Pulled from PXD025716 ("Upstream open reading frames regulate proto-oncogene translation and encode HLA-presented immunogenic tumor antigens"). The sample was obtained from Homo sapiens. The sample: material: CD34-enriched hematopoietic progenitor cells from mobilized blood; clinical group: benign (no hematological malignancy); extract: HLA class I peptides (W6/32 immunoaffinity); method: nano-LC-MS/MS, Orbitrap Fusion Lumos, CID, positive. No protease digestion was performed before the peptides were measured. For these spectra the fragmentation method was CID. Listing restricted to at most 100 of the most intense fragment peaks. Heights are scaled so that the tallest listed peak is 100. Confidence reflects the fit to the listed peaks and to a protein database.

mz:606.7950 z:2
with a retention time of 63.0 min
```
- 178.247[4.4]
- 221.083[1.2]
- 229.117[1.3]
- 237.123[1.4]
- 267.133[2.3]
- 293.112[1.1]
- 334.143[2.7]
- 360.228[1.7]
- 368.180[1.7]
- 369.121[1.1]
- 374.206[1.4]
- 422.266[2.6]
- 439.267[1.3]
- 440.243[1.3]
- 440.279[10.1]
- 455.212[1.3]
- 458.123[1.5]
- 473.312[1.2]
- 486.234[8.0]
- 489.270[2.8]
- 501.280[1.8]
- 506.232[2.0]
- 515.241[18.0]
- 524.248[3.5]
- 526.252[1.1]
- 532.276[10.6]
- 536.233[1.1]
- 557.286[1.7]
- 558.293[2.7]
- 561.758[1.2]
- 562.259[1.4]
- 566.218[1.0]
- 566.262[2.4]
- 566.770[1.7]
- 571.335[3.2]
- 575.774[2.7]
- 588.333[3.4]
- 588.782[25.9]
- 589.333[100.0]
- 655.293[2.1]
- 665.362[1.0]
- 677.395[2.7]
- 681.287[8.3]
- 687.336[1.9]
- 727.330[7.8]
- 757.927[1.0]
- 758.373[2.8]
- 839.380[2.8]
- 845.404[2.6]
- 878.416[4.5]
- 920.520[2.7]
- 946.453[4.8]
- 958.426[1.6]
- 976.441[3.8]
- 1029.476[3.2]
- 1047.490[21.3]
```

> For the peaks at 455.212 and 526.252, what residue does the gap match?
The peaks are 71.040 apart, matching alanine (A) with residue mass 71.037.

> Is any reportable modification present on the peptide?
Negative.

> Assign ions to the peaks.
y2 267.133, y3 368.180, y4 455.212, y5 526.252, y6 655.293, y8 839.380, b3 374.206, b5 558.293, b6 687.336, b7 758.373, b8 845.404, b9 946.453, b10 1047.490, b10-18 1029.476

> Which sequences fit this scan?
LPYPSEASTTF
Confidence: 0.99